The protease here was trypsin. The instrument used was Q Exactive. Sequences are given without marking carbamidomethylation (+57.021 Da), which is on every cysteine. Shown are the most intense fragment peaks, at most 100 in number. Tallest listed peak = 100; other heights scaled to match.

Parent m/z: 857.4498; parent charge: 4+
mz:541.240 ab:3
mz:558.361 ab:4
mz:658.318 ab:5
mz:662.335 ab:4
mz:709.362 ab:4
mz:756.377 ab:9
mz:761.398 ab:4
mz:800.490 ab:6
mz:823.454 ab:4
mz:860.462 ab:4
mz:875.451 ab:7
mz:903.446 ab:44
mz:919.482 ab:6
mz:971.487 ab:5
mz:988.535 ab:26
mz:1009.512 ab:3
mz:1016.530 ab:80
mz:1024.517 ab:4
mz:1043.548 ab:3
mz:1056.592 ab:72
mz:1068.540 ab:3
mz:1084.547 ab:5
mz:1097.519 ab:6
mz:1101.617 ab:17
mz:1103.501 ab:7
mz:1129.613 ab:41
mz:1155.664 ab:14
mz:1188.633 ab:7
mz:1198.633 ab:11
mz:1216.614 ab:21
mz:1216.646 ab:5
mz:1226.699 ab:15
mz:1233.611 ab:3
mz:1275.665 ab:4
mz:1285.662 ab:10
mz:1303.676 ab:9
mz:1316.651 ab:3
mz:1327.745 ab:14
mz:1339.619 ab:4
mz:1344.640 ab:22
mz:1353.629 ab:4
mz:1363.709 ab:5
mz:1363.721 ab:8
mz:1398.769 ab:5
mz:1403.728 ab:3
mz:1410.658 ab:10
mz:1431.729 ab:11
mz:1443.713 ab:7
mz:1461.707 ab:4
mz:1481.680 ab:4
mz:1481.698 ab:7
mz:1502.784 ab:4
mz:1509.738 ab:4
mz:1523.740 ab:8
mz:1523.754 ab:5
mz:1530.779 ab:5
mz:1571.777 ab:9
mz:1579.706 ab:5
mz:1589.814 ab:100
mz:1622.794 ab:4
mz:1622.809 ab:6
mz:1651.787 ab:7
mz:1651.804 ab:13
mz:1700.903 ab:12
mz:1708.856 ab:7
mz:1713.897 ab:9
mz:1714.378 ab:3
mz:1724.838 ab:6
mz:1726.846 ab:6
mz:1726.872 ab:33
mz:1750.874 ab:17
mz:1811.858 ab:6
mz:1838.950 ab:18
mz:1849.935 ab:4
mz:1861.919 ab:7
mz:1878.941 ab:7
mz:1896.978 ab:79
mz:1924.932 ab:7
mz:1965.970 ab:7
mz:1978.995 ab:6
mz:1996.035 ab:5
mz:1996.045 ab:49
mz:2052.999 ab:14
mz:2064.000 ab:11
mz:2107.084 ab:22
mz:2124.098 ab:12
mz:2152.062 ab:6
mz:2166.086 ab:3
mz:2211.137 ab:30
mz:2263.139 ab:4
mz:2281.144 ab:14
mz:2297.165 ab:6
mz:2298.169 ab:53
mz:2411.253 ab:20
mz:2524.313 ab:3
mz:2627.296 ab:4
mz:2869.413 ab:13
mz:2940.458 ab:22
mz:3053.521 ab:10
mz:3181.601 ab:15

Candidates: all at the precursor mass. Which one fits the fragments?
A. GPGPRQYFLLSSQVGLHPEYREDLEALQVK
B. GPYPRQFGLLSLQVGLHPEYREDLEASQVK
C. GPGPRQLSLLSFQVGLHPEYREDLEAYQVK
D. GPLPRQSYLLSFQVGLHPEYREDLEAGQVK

A, sequence GPGPRQYFLLSSQVGLHPEYREDLEALQVK. Compare the matched b and y ions: 25 for A, 10 for B, 2 for C and 2 for D.

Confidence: confident, 99%
Ions assigned:
y13: 1589.814
b9: 1016.530
y16: 1896.978
y20: 2298.169
y17: 1996.045
b8: 903.446
b10: 1129.613
y14: 1726.872
y19: 2211.137
a9: 988.535
y18-NH3: 2107.084
b26: 2940.458
y21: 2411.253
a10: 1101.617
b28: 3181.601
y20-NH3: 2281.144
b25: 2869.413
y18: 2124.098
b16: 1700.903
b11-H2O: 1198.633
b13: 1431.729
b27: 3053.521
b12-H2O: 1285.662
precursor^2+: 1713.897
b12: 1303.676
b7: 756.377
y11: 1363.721
a8: 875.451
y14-H2O: 1708.856
y7: 800.490
b17^2+: 919.482
b11: 1216.646
b23: 2627.296
y5: 558.361